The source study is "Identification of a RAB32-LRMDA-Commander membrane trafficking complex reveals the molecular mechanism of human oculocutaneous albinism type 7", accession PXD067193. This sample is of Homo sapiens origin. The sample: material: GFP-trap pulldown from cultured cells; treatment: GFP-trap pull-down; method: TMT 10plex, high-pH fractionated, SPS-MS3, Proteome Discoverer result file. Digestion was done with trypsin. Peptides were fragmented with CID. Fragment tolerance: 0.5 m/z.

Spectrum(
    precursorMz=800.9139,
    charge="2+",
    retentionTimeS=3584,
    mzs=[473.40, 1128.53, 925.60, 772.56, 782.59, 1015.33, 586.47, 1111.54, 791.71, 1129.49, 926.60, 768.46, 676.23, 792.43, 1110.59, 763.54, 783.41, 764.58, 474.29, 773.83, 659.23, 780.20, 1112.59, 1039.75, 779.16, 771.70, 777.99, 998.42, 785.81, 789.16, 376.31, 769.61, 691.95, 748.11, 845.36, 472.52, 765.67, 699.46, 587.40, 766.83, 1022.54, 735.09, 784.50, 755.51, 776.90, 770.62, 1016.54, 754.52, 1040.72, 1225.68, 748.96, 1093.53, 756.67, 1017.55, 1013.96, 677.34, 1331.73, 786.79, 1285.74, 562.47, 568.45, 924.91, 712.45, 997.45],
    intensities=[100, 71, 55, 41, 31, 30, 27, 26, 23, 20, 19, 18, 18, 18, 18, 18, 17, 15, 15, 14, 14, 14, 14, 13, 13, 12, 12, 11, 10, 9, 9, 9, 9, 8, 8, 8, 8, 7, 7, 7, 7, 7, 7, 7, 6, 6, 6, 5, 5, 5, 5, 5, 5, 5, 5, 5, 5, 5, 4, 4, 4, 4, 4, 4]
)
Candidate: SC[+57.0215]EGQNPELLPK[+229.1629]
Posterior probability: 99%
Modifications: carbamidomethylation on C2 and a TMT 6/10/11-plex tag on K12
Formula: C65[13C]4H114N17[15N]O23S
Precursor mass error: +0.2 ppm
Matched intensity: 55%
Backbone bonds with an ion: 6 of 11
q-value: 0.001
Source protein: Anillin (ANLN, Q9NQW6)
Observed mass: 1599.813 Da
Residues the ladder does not order: S1-Q5, P7-E8
Peak assignments:
y1: 376.31
y2: 473.40
y2 isotope: 474.29
y3-H2O: 568.45
y3: 586.47
y3 isotope: 587.40
b6-NH3: 659.23
b6: 676.23
b6 isotope: 677.34
y4: 699.46
y6: 925.60
y6 isotope: 926.60
b9-H2O: 997.45
b9-NH3: 998.42
b9: 1015.33
y7-NH3: 1022.54
y7: 1039.75
y7 isotope: 1040.72
b10-H2O: 1110.59
b10-NH3: 1111.54
b10-NH3 isotope: 1112.59
b10: 1128.53
b10 isotope: 1129.49
b11: 1225.68